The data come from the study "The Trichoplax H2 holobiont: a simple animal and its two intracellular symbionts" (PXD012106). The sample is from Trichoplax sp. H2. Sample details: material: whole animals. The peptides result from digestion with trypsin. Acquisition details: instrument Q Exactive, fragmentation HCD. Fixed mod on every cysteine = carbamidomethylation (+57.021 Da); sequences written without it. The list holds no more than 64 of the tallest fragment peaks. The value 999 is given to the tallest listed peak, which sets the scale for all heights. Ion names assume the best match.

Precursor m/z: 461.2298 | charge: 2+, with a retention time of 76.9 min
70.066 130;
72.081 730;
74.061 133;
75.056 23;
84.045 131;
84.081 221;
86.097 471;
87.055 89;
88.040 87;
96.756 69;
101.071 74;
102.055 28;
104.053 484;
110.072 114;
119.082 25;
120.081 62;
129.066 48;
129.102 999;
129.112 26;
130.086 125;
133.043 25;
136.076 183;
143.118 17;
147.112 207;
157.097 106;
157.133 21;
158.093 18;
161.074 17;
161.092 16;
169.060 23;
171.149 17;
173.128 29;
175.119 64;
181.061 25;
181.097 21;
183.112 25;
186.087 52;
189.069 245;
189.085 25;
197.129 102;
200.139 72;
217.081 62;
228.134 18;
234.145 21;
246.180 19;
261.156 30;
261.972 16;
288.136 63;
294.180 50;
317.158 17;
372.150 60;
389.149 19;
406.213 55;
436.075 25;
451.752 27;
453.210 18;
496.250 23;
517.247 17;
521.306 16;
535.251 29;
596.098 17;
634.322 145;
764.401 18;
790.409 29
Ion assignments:
m/z 72.081: imm V
m/z 84.045: imm E-18
m/z 84.081: imm K-17
m/z 102.055: imm E
m/z 104.053: imm M
m/z 129.102: y1-18
m/z 130.086: y1-17
m/z 133.043: imm C(cam)
m/z 147.112: y1
m/z 161.074: a2
m/z 189.069: b2
m/z 246.180: y2
m/z 288.136: b3
m/z 389.149: internal-VEC
m/z 406.213: y3
m/z 517.247: y4-18
m/z 535.251: y4
m/z 634.322: y5
m/z 790.409: y7
Candidate sequences:
1. MGVVECVK 0.99
Molecular formula: C38H68N10O12S2; Precursor error: -1.0 ppm; Source protein: Peptidase M24 domain-containing protein (TRIADDRAFT_64279, B3S8A7); Position in protein: 294-301; Measured neutral mass: 920.445 Da; Stretches of unproven order: none